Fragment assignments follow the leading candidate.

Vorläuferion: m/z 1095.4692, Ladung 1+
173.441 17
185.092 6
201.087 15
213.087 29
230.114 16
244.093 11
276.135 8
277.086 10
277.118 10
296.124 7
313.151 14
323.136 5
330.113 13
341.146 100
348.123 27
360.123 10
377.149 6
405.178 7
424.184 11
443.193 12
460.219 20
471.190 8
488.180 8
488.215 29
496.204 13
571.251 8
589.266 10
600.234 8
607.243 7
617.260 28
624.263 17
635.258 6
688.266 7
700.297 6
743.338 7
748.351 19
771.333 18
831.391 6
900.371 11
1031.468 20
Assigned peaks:
y6	748.351
b2 +AE	201.087
b3 +M[Oxidation]	348.123
b6 +PDQ	688.266
y7-CH4SO	831.391
b5-CH4SO	496.204
b6-CH4SO	624.263
b7-CH4SO	771.333
b8-CH4SO	900.371
parent-CH4SO	1031.468
Ranked matches:
1) AEM[Oxidation]PDQFEI, probability 90%
Calculated monoisotopic mass: 1094.4590 Da | Precursor mass error: +2.6 ppm | Explained intensity: 26% | Protein match: Tight junction protein ZO-3 (TJP3, O95049) | Protein's organism: Homo sapiens | Observed mass: 1094.462 Da | Residues the ladder does not order: A1-E2, P4-Q6, F7-I9

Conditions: Sample species: Homo sapiens. No digest: the peptides were measured without adding a protease. The instrument in this experiment was Orbitrap Fusion.